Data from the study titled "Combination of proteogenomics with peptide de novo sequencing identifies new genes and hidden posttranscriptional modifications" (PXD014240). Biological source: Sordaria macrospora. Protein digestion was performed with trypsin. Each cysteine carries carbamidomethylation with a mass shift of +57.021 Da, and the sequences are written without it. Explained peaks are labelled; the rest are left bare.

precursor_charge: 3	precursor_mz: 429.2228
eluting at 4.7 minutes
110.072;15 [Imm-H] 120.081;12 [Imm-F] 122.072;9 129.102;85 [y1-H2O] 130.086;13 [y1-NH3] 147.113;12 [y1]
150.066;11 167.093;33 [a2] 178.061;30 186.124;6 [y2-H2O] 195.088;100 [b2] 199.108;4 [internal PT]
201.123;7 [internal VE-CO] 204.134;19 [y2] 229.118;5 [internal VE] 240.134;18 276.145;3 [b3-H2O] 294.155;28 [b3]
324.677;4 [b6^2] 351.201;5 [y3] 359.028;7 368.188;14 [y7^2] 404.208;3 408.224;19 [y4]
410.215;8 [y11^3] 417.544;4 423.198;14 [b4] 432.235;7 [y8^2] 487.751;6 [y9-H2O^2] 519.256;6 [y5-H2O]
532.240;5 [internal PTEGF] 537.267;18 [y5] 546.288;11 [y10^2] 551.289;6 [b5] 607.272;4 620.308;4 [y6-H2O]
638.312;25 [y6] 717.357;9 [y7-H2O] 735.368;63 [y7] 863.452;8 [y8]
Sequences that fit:
1) GHVEKPTEGFGK [high, 99%]
Modifications: none
Share of listed intensity explained: 87%
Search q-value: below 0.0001
Species: Sordaria macrospora
Neutral mass: 1284.647 Da
Order not fixed by the main ion series: none